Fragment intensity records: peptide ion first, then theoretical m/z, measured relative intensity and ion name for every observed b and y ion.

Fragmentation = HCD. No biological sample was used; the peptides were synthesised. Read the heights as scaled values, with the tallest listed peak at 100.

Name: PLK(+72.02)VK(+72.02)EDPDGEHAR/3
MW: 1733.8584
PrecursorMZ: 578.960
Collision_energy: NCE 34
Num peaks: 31
175.119 26 y1
192.111 5 y3²⁺
211.144 9 b2
246.156 13 y2
256.632 1 y4²⁺
285.143 15 y5²⁺
342.657 4 y6²⁺
355.726 6 b5²⁺
383.215 27 y3
391.183 57 y7²⁺
411.260 89 b3
420.247 1 b6²⁺
448.696 3 y8²⁺
477.761 1 b7²⁺
510.329 43 b4
512.258 6 y4
569.279 76 y5
612.311 5 b10²⁺
613.276 4 y10²⁺
662.810 3 y11²⁺
684.306 50 y6
710.445 16 b5
762.868 4 y12²⁺
781.359 100 y7
839.487 8 b6
896.386 17 y8
954.514 16 b7
1025.428 14 y9
1223.615 3 b10
1225.544 8 y10
1324.613 4 y11

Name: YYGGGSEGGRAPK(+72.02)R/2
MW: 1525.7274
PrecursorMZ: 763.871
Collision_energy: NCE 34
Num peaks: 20
175.119 100 y1
327.134 34 b2
375.235 3 y2
384.155 16 b3
407.238 94 y7²⁺
441.177 3 b4
471.759 8 y8²⁺
472.288 62 y3
515.275 6 y9²⁺
543.325 59 y4
543.786 8 y10²⁺
572.297 13 y11²⁺
600.808 35 y12²⁺
682.339 30 y13²⁺
714.273 5 b7
813.469 15 y7
984.417 31 b10
1055.454 19 b11
1200.608 16 y12
1352.623 48 b13

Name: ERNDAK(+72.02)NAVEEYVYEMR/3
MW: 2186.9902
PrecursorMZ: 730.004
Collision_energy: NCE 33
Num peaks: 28
175.119 17 y1
286.151 2 b2
306.159 27 y2
393.691 9 b6²⁺
430.702 1 y6²⁺
435.202 14 y3
450.712 23 b7²⁺
486.231 57 b8²⁺
515.221 14 b4
535.765 5 b9²⁺
586.258 20 b5
598.265 60 y4
600.286 3 b10²⁺
664.807 2 b11²⁺
697.334 42 y5
786.374 27 b6
860.397 51 y6
900.417 24 b7
971.454 56 b8
989.440 46 y7
1070.522 24 b9
1118.482 100 y8
1199.565 10 b10
1217.551 29 y9
1288.588 7 y10
1328.608 17 b11
1402.631 6 y11
1491.671 3 b12

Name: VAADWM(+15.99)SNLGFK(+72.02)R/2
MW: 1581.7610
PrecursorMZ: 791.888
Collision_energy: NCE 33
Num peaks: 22
171.113 59 b2
175.119 23 y1
242.150 9 b3
357.177 16 b4
375.235 16 y2
520.763 1 y8²⁺
522.303 11 y3
543.256 4 b5
579.325 66 y4
613.803 3 y9²⁺
671.316 2 y10²⁺
690.292 4 b6
692.409 25 y5
806.452 28 y6
891.367 1 b8
893.484 100 y7
1004.451 2 b9
1040.519 43 y8
1226.599 20 y9
1341.626 16 y10
1412.663 11 y11
1483.700 3 y12

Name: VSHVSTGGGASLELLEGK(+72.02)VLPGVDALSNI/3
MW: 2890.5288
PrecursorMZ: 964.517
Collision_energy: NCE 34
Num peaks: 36
132.102 4 y1
187.108 12 b2
246.145 32 y2
306.161 8 b6²⁺
324.167 33 b3
333.177 19 y3
423.235 28 b4
427.212 2 b10²⁺
470.728 7 b11²⁺
510.267 11 b5
517.298 4 y5
527.270 6 b12²⁺
591.791 26 b13²⁺
611.315 12 b6
632.325 3 y6
648.333 12 b14²⁺
668.336 7 b7
725.358 6 b8
742.404 4 y14²⁺
769.396 3 b16²⁺
782.379 14 b9
853.416 42 b10
885.468 100 y9
897.965 5 b18²⁺
940.448 39 b11
947.499 3 b19²⁺
998.552 27 y10
1053.532 21 b12
1182.575 94 b13
1295.659 62 b14
1380.724 6 b28²⁺
1408.743 41 b15
1537.786 26 b16
1594.807 26 b17
1794.923 8 b18
1893.992 9 b19